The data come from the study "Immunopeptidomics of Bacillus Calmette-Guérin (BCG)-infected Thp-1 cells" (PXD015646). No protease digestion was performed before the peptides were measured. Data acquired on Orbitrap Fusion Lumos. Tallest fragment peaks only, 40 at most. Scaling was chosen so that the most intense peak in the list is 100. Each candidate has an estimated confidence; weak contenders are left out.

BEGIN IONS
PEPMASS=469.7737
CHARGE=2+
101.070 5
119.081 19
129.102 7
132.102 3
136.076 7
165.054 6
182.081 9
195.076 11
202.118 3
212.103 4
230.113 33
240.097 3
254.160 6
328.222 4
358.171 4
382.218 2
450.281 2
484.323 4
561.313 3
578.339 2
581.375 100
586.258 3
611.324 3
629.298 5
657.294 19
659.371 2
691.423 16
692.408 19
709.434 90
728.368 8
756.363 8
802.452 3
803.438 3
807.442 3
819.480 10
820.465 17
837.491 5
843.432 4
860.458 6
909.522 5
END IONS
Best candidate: TQQPRPVL (0.99)
Formula: C41H71N13O12; Share of listed intensity explained: 66%; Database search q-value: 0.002; Source protein: H/ACA ribonucleoprotein complex subunit 3 (NOP10, Q9NPE3); Position in protein: 57-64; Order not fixed by the main ion series: P6-V7
Marked peaks: 101.070 (imm Q), 132.102 (y1), 202.118 (a2), 212.103 (b2-H2O), 230.113 (b2), 254.160 (int PR), 328.222 (y3), 358.171 (b3), 382.218 (int QPR), 450.281 (int PRPV), 484.323 (y4), 581.375 (y5), 611.324 (b5), 692.408 (y6-NH3), 709.434 (y6), 807.442 (b7), 820.465 (y7-NH3), 837.491 (y7)